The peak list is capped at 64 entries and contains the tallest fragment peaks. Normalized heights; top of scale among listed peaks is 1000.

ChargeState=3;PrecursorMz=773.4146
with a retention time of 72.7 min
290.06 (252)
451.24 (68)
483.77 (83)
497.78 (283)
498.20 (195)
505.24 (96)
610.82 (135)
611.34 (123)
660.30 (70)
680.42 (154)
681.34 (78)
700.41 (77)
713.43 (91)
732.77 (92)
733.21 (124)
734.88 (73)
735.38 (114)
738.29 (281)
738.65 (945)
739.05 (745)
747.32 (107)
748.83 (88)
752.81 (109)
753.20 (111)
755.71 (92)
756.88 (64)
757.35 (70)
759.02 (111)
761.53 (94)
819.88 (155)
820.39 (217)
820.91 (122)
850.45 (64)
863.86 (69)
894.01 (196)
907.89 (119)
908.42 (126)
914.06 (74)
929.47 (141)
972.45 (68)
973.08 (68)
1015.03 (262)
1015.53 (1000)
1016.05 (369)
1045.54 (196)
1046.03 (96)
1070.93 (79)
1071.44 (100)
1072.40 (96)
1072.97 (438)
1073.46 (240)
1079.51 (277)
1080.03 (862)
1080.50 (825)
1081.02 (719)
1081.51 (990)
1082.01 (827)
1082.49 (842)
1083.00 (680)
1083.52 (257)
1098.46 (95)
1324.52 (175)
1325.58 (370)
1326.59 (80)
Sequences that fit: {"(tmtpro)-AEGK(tmtpro)PEFTAVFAGDDR": "near certain, 99%"}
Modifications: a TMTpro tag on the N-terminus and a TMTpro tag on K4; Elemental formula: C91[13C]14H162N22[15N]4O32; Calculated monoisotopic mass: 2317.2200 Da; Backbone bonds with an ion: 9 of 15; Protein: Ribose operon repressor (KY5_2243, A0A291Q6A6); Protein positions: 248-263; Taxon: Streptomyces formicae; Neutral mass: 2317.222 Da
Peaks accounted for:
* 290.06 = y2
* 497.78 = b4^2
* 505.24 = b2
* 610.82 = b6^2
* 680.42 = y6
* 681.34 = y6 M+1
* 735.38 = b8^2
* 761.53 = b9-H2O^2 or y7-H2O
* 820.39 = b10^2
* 850.45 = y8
* 907.89 = y14^2
* 929.47 = b12^2
* 972.45 = y15^2
* 1015.53 = b14^2
* 1072.97 = b15^2
* 1098.46 = y10
* 1324.52 = y12

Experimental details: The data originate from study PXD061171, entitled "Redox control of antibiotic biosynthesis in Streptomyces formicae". The sample material stems from Streptomyces formicae. The sample: material: whole-cell biomass; medium: SFM agar; time: 5 days growth. The digestion used trypsin. Fragmentation was carried out by CID, with Orbitrap Eclipse as the instrument. Fragment tolerance: 0.5 m/z.